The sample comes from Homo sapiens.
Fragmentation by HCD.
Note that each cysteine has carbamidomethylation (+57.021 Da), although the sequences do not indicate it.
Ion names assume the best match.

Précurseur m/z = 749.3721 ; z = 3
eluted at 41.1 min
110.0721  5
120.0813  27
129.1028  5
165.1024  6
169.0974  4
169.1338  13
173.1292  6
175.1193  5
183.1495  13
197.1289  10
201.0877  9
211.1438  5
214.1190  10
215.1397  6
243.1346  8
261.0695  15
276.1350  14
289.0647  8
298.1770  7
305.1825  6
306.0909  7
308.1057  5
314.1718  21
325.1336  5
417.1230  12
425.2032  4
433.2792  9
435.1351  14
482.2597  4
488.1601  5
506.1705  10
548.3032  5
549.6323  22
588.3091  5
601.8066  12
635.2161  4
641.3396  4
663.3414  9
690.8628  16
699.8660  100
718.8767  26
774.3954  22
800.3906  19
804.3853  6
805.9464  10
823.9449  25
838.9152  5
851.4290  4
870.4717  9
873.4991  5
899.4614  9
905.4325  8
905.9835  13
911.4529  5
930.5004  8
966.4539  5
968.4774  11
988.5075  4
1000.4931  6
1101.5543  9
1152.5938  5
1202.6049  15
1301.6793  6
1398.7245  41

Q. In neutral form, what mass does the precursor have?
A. 2245.094 Da. Working: subtract the proton mass 1.00728 from the m/z, then multiply by 3.

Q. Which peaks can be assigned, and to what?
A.
- immonium H, 110.0721
- immonium F, 120.0813
- y1-H2O, 129.1028
- internal-VP-CO, 169.1338
- internal-VP, 197.1289
- internal-AE, 201.0877
- internal-EI-CO, 215.1397
- internal-EI, 243.1346
- internal-FQ, 276.1350
- internal-PVT, 298.1770
- y3, 305.1825
- b2, 308.1057
- internal-AEI, 314.1718
- y4, 433.2792
- y5, 548.3032
- y11(2+), 601.8066
- y6, 663.3414
- y13-H2O(2+), 690.8628
- y13(2+), 699.8660
- y7, 800.3906
- y15(2+), 805.9464
- y16(2+), 870.4717
- y8, 899.4614
- y17(2+), 905.9835
- y10, 1101.5543
- y11, 1202.6049
- y12, 1301.6793
- y13, 1398.7245

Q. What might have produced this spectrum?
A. CFQAEIVPVTTTVHDDKGTK, fairly high, 90%

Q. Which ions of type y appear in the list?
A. y3, y4, y5, y6, y7, y8, y10, y11, y12, y13, y15, y16 and y17.

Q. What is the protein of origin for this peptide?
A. 3-ketoacyl-CoA thiolase, peroxisomal (ACAA1, P09110), residues 218 to 237.